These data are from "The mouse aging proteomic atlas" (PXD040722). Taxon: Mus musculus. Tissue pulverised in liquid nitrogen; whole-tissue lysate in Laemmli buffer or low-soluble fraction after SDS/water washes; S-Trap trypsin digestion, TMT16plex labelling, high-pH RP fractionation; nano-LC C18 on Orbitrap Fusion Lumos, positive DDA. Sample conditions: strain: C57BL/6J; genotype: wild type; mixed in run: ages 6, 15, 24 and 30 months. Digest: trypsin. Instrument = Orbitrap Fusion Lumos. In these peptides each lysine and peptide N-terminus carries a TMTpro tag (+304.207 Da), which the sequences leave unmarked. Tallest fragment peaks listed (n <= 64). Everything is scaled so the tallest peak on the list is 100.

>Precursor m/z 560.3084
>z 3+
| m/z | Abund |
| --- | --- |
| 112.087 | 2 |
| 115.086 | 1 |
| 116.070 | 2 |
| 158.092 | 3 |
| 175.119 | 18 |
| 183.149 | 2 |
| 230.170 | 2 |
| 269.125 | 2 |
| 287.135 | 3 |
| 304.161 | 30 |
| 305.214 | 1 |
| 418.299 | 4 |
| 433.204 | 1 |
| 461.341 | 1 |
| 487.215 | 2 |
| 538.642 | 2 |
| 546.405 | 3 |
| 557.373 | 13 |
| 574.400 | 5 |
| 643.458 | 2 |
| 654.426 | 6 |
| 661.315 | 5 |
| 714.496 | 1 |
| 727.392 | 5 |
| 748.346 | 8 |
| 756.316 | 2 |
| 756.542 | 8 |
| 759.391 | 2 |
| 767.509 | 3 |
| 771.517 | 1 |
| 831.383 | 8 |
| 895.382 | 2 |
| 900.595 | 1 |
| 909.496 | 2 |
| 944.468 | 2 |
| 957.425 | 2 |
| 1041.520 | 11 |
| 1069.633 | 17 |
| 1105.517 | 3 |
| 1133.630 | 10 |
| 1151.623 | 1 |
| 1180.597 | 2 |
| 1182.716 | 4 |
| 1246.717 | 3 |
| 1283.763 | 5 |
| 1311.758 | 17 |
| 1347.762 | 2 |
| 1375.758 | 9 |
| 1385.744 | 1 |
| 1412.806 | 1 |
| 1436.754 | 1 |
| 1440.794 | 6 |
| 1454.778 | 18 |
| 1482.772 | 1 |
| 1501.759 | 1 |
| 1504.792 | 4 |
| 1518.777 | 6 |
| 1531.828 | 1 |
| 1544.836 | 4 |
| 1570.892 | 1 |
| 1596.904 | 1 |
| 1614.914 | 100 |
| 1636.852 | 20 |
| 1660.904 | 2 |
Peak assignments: y1 175.119, y2 304.161, y3 433.204, y5 661.315, y6 748.346, y7 895.382, y9 1105.517, b1 418.299, b2 574.400, b7 1133.630, b8 1246.717, b9 1375.758, b10 1504.792, y1-NH3 158.092, y2-NH3 287.135, y7-CH4SO 831.383, y8-CH4SO 944.468, y9-CH4SO 1041.520, b2-NH3 557.373, b3-NH3 654.426, b4-NH3 767.509, b7-CH4SO 1069.633, b8-CH4SO 1182.716, b9-CH4SO 1311.758, b10-CH4SO 1440.794, a2 546.405, a3 643.458, a9 1347.762, imm. R-NH3 112.087, cleaved tag 305.214
Candidate: LRPLM[Oxidation]SDLEER (99%)
Molecular formula: C65[13C]7H124N18[15N]2O23S
Monoisotopic mass: 1677.9044 Da
Error: -0.6 ppm
Intensity explained: 50%
Backbone bonds with an ion: 9 of 10
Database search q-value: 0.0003
Protein: Laminin subunit gamma-2 (Lamc2, Q61092)
Location: 1136-1146
Species: Mus musculus
Observed mass: 1677.903 Da
Order not fixed by the main ion series: P3-L4